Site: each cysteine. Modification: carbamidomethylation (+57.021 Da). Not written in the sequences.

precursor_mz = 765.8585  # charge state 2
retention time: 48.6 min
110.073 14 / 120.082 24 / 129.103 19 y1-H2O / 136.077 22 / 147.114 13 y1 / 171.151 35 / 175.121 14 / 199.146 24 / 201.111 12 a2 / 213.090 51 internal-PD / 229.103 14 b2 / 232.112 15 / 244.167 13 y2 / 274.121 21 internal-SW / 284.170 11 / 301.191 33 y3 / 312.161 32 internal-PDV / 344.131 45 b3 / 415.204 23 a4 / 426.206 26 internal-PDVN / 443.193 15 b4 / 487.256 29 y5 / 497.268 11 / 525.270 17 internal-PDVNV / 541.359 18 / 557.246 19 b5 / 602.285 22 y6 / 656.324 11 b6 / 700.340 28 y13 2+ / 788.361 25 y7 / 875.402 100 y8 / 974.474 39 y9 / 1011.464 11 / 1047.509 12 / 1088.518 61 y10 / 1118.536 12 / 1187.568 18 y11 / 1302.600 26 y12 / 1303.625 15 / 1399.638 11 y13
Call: MPDVNVSWDGEGPK (confidence 0.99)
Error: +13.3 ppm; Share of listed intensity explained: 75%; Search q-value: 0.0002; Protein match: Pyruvate dehydrogenase protein X component, mitochondrial (PDHX, O00330); Location: 343-356; Termini: one end was not made by the enzyme; Stretches of unproven order: G10-E11

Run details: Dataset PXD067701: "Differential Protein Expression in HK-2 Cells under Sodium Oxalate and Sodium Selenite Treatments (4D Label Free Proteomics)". Organism: Homo sapiens. The sample: strain: HK-2; material: cells. Protease used: trypsin. Mass spectrometer Q Exactive, fragmentation HCD.